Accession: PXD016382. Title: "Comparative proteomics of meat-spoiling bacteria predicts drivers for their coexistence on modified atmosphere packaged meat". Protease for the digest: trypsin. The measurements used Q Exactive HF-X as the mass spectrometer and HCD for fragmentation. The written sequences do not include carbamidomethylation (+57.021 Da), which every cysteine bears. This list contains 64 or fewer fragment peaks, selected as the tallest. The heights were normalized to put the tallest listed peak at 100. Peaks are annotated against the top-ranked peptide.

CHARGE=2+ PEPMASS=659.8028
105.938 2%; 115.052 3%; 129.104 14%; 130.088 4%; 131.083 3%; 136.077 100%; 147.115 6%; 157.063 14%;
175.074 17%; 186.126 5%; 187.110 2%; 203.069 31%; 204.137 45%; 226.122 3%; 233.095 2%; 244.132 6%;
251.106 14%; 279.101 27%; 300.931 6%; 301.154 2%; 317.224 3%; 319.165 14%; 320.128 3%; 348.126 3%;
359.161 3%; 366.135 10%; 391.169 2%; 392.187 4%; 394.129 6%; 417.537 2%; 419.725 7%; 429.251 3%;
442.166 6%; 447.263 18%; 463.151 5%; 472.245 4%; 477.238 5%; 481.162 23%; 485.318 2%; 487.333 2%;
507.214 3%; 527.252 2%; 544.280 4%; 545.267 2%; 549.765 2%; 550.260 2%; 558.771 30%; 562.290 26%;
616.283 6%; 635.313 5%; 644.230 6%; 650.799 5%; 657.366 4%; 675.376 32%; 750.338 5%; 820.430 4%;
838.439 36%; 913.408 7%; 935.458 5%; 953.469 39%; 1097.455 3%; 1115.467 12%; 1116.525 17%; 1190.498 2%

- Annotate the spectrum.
  147.115 is y1+ +K; 204.137 is y2+ +G; 319.165 is y3+ +D; 447.263 is y4+ +K; 562.290 is y5+ +D; 675.376 is y6+ +L; 838.439 is y7+ +Y; 419.725 is y7++; 953.469 is y8+ +D; 477.238 is y8++; 1116.525 is y9+ +Y; 558.771 is y9++; 616.283 is y10++ +D; 203.069 is b2+ +SD; 366.135 is b3+ +Y; 481.162 is b4+ +D; 644.230 is b5+ +Y; 1115.467 is b9+; 129.104 is y1-H2O+; 130.088 is y1-NH3+; 186.126 is y2-H2O+; 187.110 is y2-NH3+; 301.154 is y3-H2O+; 429.251 is y4-H2O+; 544.280 is y5-H2O+; 545.267 is y5-NH3+; 657.366 is y6-H2O+; 820.430 is y7-H2O+; 935.458 is y8-H2O+; 549.765 is y9-H2O++; 550.260 is y9-NH3++; 348.126 is b3-H2O+; 463.151 is b4-H2O+; 1097.455 is b9-H2O+; 175.074 is a2+; 650.799 is p-H2O++; 244.132 is int. DK; 251.106 is int. DY-CO; 279.101 is int. DY; 359.161 is int. DKD; 392.187 is int. DYL; 394.129 is int. DYD; 442.166 is int. YDY; 472.245 is int. LDKD; 507.214 is int. DYLD; 136.077 is imm. Y

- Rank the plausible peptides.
  SDYDYLDKDGK
ID confidence: confident